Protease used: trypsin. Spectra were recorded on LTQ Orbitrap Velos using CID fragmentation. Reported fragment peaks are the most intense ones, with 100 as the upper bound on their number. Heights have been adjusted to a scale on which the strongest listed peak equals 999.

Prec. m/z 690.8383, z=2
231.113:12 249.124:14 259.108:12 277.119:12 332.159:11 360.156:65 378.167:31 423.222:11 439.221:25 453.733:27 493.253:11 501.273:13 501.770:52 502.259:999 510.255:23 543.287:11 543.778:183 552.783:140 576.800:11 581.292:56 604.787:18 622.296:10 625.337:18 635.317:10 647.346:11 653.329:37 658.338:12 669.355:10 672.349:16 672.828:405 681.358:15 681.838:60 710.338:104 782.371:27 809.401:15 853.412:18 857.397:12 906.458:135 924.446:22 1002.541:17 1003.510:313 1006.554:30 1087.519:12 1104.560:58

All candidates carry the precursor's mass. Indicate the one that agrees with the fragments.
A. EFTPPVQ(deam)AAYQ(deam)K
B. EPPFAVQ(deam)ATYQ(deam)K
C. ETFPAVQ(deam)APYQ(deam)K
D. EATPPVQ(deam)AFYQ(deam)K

Candidate A. The b and y ions that match come to 13 for A, 1 for B, 6 for C and 1 for D.

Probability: 0.99
What each peak is:
502.259: y9++
1003.510: y9
543.778: y10-H2O++
552.783: y10++
906.458: y8
710.338: y6
360.156: b3-H2O
681.838: p-H2O++
1104.560: y10
581.292: y5
653.329: b6-H2O
378.167: b3
782.371: b7-H2O
453.733: y8++
439.221: y3
510.255: y4
924.446: b9-H2O
853.412: b8-H2O
809.401: y7
249.124: a2
259.108: b2-H2O
1087.519: b10-H2O
277.119: b2
423.222: internal PPVQ(deam)